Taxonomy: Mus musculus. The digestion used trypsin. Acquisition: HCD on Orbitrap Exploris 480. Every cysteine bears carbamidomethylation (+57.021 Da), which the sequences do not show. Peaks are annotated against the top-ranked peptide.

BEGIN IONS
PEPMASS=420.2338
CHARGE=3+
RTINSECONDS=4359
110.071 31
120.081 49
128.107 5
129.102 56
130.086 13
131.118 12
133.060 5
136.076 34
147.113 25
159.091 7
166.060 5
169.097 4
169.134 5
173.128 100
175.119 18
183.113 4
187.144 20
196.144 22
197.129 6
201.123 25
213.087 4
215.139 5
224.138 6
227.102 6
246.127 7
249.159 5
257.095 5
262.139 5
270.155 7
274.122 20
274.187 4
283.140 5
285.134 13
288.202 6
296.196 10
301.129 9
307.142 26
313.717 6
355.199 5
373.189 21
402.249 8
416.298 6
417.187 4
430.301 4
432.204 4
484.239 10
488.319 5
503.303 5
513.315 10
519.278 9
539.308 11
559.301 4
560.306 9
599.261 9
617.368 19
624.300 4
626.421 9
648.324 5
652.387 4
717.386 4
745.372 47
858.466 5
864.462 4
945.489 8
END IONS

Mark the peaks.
[(147.11, "y1+ +K"), (262.14, "y2+ +D"), (519.28, "y4+ +KE"), (648.32, "y5+ +E"), (745.37, "y6+ +P"), (373.19, "y6++"), (945.49, "y8+ +SL"), (201.12, "b2+ +SL"), (129.10, "y1-H2O+"), (130.09, "y1-NH3+"), (183.11, "b2-H2O+"), (296.20, "b3-H2O+"), (173.13, "a2+"), (355.20, "int. PEK"), (484.24, "int. PEKE")]

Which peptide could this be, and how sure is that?
1. SLLSLPEKEDK: confident, 99%

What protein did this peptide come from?
Cell division cycle and apoptosis regulator protein 1 (Ccar1, Q8CH18), residues 786 to 796.

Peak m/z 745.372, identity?
For m/z 745.372, the assignment is y6+: the last 6 residues (PEKEDK), charge 1+.

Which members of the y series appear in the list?
y1, y2, y4, y5, y6 and y8.

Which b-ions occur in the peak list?
b2.